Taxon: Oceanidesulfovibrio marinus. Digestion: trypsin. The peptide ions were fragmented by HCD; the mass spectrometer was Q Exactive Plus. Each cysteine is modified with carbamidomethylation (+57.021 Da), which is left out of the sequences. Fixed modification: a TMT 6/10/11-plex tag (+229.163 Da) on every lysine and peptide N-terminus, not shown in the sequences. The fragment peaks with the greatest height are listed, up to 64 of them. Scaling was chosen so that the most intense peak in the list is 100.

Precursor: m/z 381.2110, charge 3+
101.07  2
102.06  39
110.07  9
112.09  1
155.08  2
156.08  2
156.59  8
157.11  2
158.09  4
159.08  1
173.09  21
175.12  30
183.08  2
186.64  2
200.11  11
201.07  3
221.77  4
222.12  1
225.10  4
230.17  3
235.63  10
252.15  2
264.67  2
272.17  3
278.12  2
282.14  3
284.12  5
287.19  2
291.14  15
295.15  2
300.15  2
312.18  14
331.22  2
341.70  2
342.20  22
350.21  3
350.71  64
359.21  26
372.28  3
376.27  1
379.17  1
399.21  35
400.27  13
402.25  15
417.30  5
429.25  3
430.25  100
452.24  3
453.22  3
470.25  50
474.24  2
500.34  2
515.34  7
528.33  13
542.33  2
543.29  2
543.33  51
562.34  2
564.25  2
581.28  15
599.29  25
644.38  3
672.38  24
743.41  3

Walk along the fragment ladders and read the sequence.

Precursor m/z = 381.2110, charge = 3+, neutral mass = 1140.611 Da.

y ions read from the C-terminal end; the starting point is water plus a proton (19.018):
y1 175.12: +156.10 = R
y2 312.18: +137.06 = H
y3 399.21: +87.03 = S
y4 470.25: +71.04 = A
y5 599.29: +129.04 = E
Between the last y ion and the whole peptide (MH+): 542.33 = residues left unassigned

b ladder as read from the N-terminus, with a proton (1.007) as the base:
b1 359.21: +358.20 = E with the terminal +229.16
b2 430.25: +71.04 = A
b3 543.33: +113.08 = L/I
b4 672.38: +129.05 = E
b5 743.41: +71.03 = A
Last b ion to whole peptide (MH+, less water): 380.20 = residues left unassigned

The matched sequence, EALEASHR, has a theoretical mass of 1140.609 Da. The masses do not tell L from I, so that choice is not read from the ladders.

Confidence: 0.99
Peak annotations: 102.06 -> imm(E) | 110.07 -> imm(H) | 112.09 -> imm(R-NH3) | 156.59 -> y2(2+) | 157.11 -> y1-H2O | 158.09 -> y1-NH3 | 159.08 -> internal AS | 175.12 -> y1 | 200.11 -> y3(2+) | 225.10 -> internal SH | 230.17 -> tag ion | 235.63 -> y4(2+) | 291.14 -> y5-H2O(2+) | 295.15 -> y2-NH3 | 300.15 -> y5(2+) | 312.18 -> y2 | 331.22 -> a1 | 359.21 -> b1 | 399.21 -> y3 | 402.25 -> a2 | 430.25 -> b2 | 452.24 -> y4-H2O | 453.22 -> y4-NH3 | 470.25 -> y4 | 515.34 -> a3 | 543.33 -> b3 | 581.28 -> y5-H2O | 599.29 -> y5 | 644.38 -> a4 | 672.38 -> b4 | 743.41 -> b5